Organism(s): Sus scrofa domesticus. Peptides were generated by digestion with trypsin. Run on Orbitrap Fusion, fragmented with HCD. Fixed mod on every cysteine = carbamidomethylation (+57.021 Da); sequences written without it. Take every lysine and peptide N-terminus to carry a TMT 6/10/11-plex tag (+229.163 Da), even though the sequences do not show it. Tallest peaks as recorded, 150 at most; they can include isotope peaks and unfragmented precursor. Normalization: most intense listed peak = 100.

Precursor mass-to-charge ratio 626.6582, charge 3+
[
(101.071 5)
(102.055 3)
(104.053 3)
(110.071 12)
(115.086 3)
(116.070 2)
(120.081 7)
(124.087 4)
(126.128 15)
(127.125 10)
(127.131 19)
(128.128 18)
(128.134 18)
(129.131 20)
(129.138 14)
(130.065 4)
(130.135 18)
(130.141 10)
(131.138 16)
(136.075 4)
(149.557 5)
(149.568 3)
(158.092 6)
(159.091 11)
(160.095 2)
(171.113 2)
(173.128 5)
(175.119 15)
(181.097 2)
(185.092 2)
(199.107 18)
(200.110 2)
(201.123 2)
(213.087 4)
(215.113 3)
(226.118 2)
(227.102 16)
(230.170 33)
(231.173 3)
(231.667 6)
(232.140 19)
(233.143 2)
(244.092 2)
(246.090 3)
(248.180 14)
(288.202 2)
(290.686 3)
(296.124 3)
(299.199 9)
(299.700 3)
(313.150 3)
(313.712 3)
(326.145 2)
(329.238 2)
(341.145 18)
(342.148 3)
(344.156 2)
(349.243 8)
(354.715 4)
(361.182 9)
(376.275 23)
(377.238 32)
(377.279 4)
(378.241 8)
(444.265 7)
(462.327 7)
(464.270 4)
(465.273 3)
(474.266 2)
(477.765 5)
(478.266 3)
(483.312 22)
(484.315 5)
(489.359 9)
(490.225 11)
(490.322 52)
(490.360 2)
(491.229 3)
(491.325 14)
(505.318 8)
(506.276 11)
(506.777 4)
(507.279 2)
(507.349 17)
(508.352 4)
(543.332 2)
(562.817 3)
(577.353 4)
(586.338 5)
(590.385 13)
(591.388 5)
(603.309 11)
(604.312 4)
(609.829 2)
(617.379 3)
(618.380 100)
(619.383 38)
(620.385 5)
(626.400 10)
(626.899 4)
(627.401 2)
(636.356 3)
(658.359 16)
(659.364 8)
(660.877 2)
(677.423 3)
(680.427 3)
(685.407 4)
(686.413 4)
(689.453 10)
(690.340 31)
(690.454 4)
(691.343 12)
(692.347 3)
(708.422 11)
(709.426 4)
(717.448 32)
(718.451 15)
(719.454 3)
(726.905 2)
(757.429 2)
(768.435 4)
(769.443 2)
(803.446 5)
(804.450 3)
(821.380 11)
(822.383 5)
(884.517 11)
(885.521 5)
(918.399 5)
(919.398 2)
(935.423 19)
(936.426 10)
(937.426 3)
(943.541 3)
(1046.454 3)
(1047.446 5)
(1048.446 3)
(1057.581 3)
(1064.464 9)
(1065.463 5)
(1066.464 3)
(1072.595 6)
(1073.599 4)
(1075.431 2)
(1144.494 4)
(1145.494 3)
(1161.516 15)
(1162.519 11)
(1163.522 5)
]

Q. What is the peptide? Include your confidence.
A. FIQVPENMSIEEGR (confidence 0.99)

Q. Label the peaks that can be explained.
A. 175.12 = y1, 232.14 = y2, 361.18 = y3, 181.10 = y3^2+, 490.23 = y4, 603.31 = y5, 690.34 = y6, 821.38 = y7, 935.42 = y8, 1064.46 = y9, 1161.52 = y10, 377.24 = b1, 490.32 = b2, 618.38 = b3, 717.45 = b4, 943.54 = b6, 1057.58 = b7, 158.09 = y1-17, 215.11 = y2-17, 344.16 = y3-17, 918.40 = y8-17, 1046.45 = y9-18, 1047.45 = y9-17, 1144.49 = y10-17, 349.24 = a1, 462.33 = a2, 590.39 = a3, 689.45 = a4, 173.13 = int SI-28, 199.11 = int PE-28, 201.12 = int SI, 227.10 = int PE, 244.09 = int EN, 246.09 = int NM, 341.15 = int PEN, 101.07 = immonium Q, 102.06 = immonium E, 104.05 = immonium M, 120.08 = immonium F, 230.17 = tag ion, 126.13 = tag reporter, 127.13 = tag reporter, 127.13 = tag reporter, 128.13 = tag reporter, 128.13 = tag reporter, 129.13 = tag reporter, 129.14 = tag reporter, 130.14 = tag reporter, 130.14 = tag reporter, 131.14 = tag reporter, 200.11 = int PE-28 isotope, 231.17 = tag ion isotope, 233.14 = y2 isotope, 342.15 = int PEN isotope, 378.24 = b1 isotope, 491.23 = y4 isotope, 491.33 = b2 isotope, 591.39 = a3 isotope, 604.31 = y5 isotope, 619.38 = b3 isotope, 620.39 = b3 2nd isotope, 690.45 = a4 isotope, 691.34 = y6 isotope, 692.35 = y6 2nd isotope, 718.45 = b4 isotope, 719.45 = b4 2nd isotope, 822.38 = y7 isotope, 919.40 = y8-17 isotope, 936.43 = y8 isotope, 937.43 = y8 2nd isotope, 1048.45 = y9-17 isotope, 1065.46 = y9 isotope, 1066.46 = y9 2nd isotope, 1145.49 = y10-17 isotope, 1162.52 = y10 isotope, 1163.52 = y10 2nd isotope